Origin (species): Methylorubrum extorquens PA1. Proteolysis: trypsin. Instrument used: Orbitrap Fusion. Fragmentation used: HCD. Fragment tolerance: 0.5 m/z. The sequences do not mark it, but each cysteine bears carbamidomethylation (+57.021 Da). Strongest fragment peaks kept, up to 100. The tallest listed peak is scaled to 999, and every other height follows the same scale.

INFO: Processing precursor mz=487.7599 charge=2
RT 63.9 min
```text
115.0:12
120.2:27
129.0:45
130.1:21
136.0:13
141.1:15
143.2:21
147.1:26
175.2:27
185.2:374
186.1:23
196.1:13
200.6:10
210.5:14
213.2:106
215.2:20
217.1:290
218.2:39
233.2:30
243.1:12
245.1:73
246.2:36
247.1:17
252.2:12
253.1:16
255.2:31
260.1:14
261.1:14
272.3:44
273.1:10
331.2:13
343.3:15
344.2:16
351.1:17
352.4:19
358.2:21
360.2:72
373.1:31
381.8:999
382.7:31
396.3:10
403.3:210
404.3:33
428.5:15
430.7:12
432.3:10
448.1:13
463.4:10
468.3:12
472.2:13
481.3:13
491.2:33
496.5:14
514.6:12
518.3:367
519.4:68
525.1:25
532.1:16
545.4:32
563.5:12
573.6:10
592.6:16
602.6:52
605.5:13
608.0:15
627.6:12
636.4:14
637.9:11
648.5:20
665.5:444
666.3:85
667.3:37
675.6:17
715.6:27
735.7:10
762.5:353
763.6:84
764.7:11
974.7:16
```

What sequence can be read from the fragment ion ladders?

For precursor m/z 487.7599 and charge 2+: neutral mass 973.505 Da.

y series, C-terminal residue first, counted from water plus a proton (19.018):
y1 175.2: +156.2 = R
y2 272.3: +97.1 = P
y3 403.3: +131.0 = M
y4 518.3: +115.0 = D
y5 665.5: +147.2 = F
y6 762.5: +97.0 = P
Remaining mass between the last y ion and MH+: 212.0 = possibly D + P, or L/I + V

Sequence with mass gaps: <gap 212.0>PFDMPR.

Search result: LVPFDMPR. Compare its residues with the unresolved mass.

- LV: calculated 212.152, observed 212.0
Calculated mass 973.506 Da; observed 973.505 Da.

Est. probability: 99%
Interpreted peaks:
175.2,y1
272.3,y2
403.3,y3
518.3,y4
665.5,y5
762.5,y6
381.8,y6^2
213.2,b2
255.2,y2-NH3
648.5,y5-NH3
185.2,a2
120.2,Imm-F
404.3,y3 M+1
519.4,y4 M+1
666.3,y5 M+1
763.6,y6 M+1